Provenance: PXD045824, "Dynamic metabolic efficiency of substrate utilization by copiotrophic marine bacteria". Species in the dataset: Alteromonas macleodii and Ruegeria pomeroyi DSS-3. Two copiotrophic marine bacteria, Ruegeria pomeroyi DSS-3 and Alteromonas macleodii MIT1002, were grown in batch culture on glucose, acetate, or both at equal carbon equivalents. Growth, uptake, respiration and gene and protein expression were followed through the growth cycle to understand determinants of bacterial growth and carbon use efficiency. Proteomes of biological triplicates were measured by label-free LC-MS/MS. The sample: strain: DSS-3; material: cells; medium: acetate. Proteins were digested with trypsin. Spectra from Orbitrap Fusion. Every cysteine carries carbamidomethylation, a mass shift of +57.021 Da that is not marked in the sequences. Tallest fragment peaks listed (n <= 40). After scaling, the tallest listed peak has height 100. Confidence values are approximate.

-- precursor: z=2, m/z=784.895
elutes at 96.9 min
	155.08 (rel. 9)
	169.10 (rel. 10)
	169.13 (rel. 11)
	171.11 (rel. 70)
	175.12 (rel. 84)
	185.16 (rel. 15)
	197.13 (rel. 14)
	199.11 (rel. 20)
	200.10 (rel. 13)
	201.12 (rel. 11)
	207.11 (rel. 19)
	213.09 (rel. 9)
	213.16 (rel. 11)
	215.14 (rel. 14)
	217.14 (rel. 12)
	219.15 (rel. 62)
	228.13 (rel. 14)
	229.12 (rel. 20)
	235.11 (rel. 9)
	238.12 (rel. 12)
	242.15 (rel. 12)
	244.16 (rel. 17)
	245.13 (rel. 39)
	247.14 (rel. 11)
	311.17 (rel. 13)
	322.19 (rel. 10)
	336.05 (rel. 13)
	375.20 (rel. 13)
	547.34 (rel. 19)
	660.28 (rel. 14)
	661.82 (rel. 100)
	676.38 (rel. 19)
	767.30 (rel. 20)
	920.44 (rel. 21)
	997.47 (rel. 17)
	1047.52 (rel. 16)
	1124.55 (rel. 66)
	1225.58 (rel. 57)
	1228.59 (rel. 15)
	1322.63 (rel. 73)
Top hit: VFPTGFEDEFRPK - probable, 90%
Theoretical neutral mass: 1567.7671 Da
Intensity explained: 53%
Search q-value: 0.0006
Species: Ruegeria pomeroyi
Measured neutral mass: 1567.775 Da
Stretches of unproven order: V1-F2, G5-F6, E7-D8, F10-R11, P12-K13
Peaks accounted for:
y11²⁺	661.82
y11	1322.63
internal PT-CO	171.11
y9	1124.55
a2	219.15
y10	1225.58
y7	920.44
internal PT	199.11
y5	676.38
y4	547.34
y2	244.16
b2	247.14